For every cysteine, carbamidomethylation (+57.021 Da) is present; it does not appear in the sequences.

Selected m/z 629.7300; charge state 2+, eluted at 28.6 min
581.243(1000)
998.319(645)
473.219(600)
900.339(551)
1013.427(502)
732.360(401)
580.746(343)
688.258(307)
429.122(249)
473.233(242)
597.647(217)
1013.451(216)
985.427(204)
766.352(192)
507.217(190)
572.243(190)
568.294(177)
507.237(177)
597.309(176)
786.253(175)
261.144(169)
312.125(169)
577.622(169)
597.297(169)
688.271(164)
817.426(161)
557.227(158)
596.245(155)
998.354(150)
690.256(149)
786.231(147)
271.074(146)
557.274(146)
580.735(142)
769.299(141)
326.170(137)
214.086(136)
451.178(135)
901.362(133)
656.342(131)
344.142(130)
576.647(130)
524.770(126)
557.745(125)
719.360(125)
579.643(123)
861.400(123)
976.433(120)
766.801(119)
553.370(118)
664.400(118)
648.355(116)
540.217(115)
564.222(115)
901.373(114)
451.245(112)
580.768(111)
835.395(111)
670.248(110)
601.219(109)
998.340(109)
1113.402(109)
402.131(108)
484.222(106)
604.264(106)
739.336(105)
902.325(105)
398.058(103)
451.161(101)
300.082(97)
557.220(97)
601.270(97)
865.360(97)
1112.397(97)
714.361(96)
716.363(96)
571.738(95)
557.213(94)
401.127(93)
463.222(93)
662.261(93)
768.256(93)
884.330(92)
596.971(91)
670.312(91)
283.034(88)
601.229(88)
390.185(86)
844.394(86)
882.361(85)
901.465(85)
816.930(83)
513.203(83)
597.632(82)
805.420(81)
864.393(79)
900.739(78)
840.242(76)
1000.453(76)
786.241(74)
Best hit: S(ph)DDEKMPDLE - 0.99
Modifications: phosphorylation on S1 | Chemical formula: C47H76N11O25PS | Theoretical neutral mass: 1257.4472 Da | Precursor mass error: -1.4 ppm | Intensity explained: 32% | Observed mass: 1257.445 Da | Termini: one end was not made by the enzyme | Residues whose order the peaks leave open: S1-D2, P7-D8, L9-E10
Matched peaks:
- y2+, 261.144
- y4+, 473.219
- y5+, 604.264
- y6+, 732.360
- y7+, 861.400
- y8+, 976.433
- b2+, 283.034
- b3+, 398.058
- b6+, 786.241
- b8+, 998.319
- y6-H2O+, 714.361
- b3-H3PO4+, 300.082
- b4-H3PO4+, 429.122
- b5-H3PO4+, 557.220
- b6-H3PO4+, 688.258
- b8-H3PO4+, 900.339
- b9-H3PO4+, 1013.427
- b9-H3PO4++, 507.217
- parent-H3PO4++, 580.746
- internal-PDL, 326.170

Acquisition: Sample species: Homo sapiens. Experimental condition: strain: HEK293T; material: cell lysate; extract: TiO2 phosphopeptide enrichment. Digested with trypsin.